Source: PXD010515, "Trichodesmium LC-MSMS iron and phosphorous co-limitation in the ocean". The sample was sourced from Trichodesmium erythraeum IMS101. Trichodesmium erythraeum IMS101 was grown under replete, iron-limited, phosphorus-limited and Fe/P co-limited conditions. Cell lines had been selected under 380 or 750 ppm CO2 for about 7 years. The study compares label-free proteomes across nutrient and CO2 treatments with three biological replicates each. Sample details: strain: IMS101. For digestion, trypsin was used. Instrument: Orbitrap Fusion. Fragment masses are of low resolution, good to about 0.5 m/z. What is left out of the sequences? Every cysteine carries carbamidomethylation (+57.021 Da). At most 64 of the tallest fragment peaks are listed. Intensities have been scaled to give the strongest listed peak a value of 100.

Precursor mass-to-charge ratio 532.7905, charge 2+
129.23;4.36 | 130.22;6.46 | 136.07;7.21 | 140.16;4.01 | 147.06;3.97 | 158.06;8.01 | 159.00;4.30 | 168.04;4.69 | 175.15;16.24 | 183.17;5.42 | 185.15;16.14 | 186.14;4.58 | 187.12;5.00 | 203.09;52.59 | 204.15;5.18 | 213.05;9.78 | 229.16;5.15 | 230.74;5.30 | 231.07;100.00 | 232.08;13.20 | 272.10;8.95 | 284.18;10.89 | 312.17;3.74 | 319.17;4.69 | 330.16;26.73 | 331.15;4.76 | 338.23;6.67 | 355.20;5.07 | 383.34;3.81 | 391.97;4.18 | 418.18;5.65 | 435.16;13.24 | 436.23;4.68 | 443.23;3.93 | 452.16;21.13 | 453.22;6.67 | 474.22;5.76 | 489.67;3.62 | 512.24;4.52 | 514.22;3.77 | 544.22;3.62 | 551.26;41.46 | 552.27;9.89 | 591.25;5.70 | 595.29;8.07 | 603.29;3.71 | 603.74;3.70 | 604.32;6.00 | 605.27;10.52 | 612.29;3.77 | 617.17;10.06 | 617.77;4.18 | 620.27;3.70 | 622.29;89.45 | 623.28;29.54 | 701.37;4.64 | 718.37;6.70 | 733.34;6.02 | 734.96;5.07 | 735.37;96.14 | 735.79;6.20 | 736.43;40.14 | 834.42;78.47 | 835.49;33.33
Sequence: TEVLAVYNR
ID confidence: 0.99
Modifications: none; Intensity explained: 74%; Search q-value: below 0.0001; From protein: Oxidoreductase-like (Tery_4205, Q10X17); Order taken from the database: T1-E2, Y7-N8
Marked peaks: 136.07 -> immonium Y, 158.06 -> y1-17, 175.15 -> y1, 203.09 -> a2, 213.05 -> b2-18, 231.07 -> b2, 272.10 -> y2-17, 312.17 -> b3-18, 330.16 -> b3, 435.16 -> y3-17, 436.23 -> y3-17 M+1, 443.23 -> b4, 452.16 -> y3, 453.22 -> y3 M+1, 514.22 -> b5, 551.26 -> y4, 552.27 -> y4 M+1, 595.29 -> b6-18, 604.32 -> y5-18, 605.27 -> y5-17, 622.29 -> y5, 623.28 -> y5 M+1, 718.37 -> y6-17, 735.37 -> y6, 834.42 -> y7, 835.49 -> y7 M+1